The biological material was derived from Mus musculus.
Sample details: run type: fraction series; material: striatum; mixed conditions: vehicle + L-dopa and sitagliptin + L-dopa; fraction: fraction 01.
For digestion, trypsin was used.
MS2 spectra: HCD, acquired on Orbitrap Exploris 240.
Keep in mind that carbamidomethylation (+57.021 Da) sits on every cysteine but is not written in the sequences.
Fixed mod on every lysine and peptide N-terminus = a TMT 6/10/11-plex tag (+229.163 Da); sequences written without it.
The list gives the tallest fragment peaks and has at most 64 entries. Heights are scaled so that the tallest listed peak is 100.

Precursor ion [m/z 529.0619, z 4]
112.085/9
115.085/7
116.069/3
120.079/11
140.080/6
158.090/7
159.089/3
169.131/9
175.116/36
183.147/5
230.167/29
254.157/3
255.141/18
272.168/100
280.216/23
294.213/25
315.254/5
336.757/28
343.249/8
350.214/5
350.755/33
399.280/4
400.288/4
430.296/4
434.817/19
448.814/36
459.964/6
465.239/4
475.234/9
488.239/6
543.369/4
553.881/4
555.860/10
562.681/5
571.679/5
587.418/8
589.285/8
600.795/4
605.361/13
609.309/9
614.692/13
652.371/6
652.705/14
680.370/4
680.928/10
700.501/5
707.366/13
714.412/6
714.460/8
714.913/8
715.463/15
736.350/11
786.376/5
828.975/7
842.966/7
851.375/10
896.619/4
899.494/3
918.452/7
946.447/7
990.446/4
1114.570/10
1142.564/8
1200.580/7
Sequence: KIPVPLRDFTSEPR (confidence 99%)
Mods: only the fixed ones; Molecular formula: C91[13C]8H163N23[15N]2O25; Calculated mass: 2112.2461 Da; Precursor mass error: -13.0 ppm; Share of listed intensity explained: 60%; Cleavages seen: 12 of 13; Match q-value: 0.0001; Organism: Mus musculus
Matched peaks: imm. R-NH3 = 112.085, imm. F = 120.079, y1-NH3 = 158.090, y1 = 175.116, tag ion = 230.167, y2-H2O = 254.157, y2-NH3 = 255.141, y2 = 272.168, b1++ = 294.213, b2++ = 350.755, b3++ = 399.280, b4++ = 448.814, b8+++ = 459.964, y4 = 488.239, b6++ = 553.881, b11+++ = 571.679, b1 = 587.418, y5 = 589.285, y10-NH3++ = 600.795, y10++ = 609.309, b12+++ = 614.692, b8-NH3++ = 680.928, b2 = 700.501, y12++ = 707.366, y6 = 736.350, y7 = 851.375, b4 = 896.619, y8-NH3 = 990.446, y10-NH3 = 1200.580